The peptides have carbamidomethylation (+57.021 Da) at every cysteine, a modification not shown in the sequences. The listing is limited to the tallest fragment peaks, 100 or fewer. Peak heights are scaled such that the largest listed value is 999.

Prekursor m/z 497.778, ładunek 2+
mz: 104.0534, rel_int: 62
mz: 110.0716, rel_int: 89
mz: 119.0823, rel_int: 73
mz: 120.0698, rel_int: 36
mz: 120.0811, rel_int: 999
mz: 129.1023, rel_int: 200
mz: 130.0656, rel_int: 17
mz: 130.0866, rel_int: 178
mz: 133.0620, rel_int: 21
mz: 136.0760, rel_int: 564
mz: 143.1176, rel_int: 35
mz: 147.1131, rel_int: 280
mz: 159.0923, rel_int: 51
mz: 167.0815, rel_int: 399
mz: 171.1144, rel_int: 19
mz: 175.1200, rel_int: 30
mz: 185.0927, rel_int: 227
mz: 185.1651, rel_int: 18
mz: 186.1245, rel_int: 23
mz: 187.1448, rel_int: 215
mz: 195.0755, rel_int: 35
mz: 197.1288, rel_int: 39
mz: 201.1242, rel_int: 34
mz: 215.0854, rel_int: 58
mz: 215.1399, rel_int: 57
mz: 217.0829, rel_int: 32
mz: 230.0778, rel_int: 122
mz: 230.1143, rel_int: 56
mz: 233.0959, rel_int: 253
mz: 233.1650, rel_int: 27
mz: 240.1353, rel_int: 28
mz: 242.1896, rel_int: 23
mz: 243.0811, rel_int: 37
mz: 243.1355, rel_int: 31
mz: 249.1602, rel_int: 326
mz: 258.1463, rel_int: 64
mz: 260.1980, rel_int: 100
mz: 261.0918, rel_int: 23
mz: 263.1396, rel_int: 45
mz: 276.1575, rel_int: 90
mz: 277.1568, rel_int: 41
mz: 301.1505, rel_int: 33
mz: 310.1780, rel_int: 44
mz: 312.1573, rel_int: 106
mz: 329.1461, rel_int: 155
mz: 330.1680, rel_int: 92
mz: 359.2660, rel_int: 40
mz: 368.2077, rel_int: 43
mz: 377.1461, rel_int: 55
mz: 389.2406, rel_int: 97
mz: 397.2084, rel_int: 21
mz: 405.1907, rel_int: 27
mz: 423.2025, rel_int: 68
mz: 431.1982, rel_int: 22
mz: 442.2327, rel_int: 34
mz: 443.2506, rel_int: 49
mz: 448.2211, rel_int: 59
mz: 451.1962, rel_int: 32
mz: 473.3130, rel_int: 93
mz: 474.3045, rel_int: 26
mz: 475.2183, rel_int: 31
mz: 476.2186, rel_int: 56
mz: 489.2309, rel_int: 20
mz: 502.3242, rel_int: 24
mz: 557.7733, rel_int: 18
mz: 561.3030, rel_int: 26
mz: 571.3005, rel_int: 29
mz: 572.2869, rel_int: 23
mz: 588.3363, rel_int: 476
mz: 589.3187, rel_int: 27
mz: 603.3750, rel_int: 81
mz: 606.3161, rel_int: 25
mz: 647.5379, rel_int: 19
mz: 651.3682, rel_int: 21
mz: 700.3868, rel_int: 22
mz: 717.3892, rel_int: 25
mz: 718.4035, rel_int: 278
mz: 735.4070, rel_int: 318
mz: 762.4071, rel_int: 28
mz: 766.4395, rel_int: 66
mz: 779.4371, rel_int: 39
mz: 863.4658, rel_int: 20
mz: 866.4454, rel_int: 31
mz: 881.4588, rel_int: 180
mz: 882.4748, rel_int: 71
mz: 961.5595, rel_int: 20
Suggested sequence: ISEYLLEK [confident]
Modifications: none | Elemental formula: C46H75N9O15 | Calculated monoisotopic mass: 993.5383 Da | Bond coverage: 7 of 7 | Neutral mass: 993.541 Da
Explained peaks:
129.1023	y1-18
130.0866	y1-17
136.0760	imm(Y)
147.1131	y1
201.1242	b2
258.1463	y2-18
276.1575	y2
312.1573	b3-18
330.1680	b3
389.2406	y3
475.2183	b4-18
502.3242	y4
606.3161	b5
881.4588	y7

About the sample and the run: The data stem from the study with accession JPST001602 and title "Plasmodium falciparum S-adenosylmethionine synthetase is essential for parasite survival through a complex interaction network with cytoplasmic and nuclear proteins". Conditions of this sample: organism: Plasmodium falciparum; strain: NF54; extract: streptavidin pull-down of biotinylated proteins; method: nanoLC-MS/MS Orbitrap Exploris 480 DDA positive mode. Enzyme used for proteolysis: trypsin. Fragmentation technique: HCD.